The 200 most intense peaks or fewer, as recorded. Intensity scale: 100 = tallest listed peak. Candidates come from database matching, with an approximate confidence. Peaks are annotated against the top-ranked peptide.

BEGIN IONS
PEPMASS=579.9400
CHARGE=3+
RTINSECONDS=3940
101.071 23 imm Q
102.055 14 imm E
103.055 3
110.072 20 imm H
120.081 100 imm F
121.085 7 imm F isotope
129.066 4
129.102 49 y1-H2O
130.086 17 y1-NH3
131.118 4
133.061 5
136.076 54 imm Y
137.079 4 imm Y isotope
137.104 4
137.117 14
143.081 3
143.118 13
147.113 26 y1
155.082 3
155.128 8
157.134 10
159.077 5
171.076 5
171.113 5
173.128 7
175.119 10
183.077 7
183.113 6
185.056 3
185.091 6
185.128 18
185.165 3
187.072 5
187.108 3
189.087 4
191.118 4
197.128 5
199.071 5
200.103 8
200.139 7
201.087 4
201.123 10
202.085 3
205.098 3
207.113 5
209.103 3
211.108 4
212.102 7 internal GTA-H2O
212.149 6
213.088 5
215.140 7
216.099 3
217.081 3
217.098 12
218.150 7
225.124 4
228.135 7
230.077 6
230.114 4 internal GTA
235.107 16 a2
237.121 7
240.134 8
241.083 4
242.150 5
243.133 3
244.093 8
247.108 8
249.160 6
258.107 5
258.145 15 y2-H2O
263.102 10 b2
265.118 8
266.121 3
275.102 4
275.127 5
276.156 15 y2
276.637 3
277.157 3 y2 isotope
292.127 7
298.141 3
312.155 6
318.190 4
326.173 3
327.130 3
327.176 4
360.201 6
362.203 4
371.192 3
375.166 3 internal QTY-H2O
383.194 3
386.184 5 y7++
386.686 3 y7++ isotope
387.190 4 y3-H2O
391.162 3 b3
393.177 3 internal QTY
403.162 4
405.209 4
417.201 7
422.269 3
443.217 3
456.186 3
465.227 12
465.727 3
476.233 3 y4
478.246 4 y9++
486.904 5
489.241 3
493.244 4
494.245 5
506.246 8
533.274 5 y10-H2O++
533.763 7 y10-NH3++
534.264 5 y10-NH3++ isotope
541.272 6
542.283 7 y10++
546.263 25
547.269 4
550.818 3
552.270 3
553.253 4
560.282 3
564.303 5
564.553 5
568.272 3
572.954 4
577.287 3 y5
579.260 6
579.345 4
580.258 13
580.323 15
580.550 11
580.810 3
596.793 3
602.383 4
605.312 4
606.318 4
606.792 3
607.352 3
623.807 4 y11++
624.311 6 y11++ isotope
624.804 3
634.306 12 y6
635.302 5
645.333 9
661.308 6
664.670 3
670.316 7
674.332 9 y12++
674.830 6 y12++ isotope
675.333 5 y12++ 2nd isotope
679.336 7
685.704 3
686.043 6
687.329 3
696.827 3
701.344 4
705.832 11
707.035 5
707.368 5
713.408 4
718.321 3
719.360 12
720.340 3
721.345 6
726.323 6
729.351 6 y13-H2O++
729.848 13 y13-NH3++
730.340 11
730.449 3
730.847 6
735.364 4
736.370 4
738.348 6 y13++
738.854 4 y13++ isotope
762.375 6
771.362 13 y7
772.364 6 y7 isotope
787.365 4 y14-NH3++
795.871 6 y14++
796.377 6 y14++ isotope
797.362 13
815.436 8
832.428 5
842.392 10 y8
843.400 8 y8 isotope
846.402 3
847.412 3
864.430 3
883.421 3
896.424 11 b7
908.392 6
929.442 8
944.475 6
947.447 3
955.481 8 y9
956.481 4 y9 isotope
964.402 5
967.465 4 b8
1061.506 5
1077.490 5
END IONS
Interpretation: FN[Deamidated]QTYQLAHGTAEEK
How sure: firm
Modified residues: deamidation on N2
Molecular formula: C76H112N20O27
Share of listed intensity explained: 42%
Bond coverage: 13 of 14
Organism: Homo sapiens
Observed mass: 1736.798 Da

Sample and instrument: Sampled organism(s): Homo sapiens. Experimental condition: material: prostate tissue, formalin-fixed paraffin-embedded; method: Super-SILAC spike-in standard, SAX fractionation, Q Exactive; extract: whole cell protein extract, FASP digest. Peptides were generated by digestion with trypsin. Fragmentation used: HCD.